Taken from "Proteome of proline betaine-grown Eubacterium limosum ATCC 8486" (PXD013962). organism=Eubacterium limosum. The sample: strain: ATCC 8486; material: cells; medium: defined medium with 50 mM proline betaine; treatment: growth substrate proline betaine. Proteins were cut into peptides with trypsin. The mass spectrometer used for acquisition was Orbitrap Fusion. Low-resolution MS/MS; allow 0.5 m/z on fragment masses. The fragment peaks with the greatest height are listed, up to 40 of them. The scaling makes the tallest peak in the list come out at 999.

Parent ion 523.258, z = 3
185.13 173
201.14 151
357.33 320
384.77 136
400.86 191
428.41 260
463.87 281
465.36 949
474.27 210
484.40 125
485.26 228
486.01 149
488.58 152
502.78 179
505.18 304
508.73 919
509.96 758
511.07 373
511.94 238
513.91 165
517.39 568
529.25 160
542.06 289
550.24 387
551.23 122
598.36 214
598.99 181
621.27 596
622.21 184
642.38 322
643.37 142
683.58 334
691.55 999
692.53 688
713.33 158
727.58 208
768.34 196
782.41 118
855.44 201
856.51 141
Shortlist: {"IAMAAAIASFAC[Carbamidomethyl]QDK": "99%"}
Modifications: carbamidomethylation on C12; Calculated mass: 1566.7534 Da; Bond coverage: 7 of 14; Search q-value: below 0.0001; Protein: 3-phosphoshikimate 1-carboxyvinyltransferase (aroA, A0ABT5UR52); Precursor neutral mass: 1566.752 Da; Stretches of unproven order: I1-A2, M3-A6, C12-K15
Matched peaks: 465.36 = b10-H2O²⁺; 621.27 = y5; 517.39 = prec-H2O³⁺; 550.24 = y4; 642.38 = b7; 357.33 = b8²⁺; 463.87 = y8²⁺; 428.41 = y7²⁺; 474.27 = b10²⁺; 855.44 = y7; 768.34 = y6; 400.86 = b9²⁺; 622.21 = y5 isotope; 185.13 = b2; 529.25 = b6; 713.33 = b8; 643.37 = b7 isotope; 856.51 = y7 isotope; 384.77 = y6²⁺; 551.23 = y4 isotope; 782.41 = b9-H2O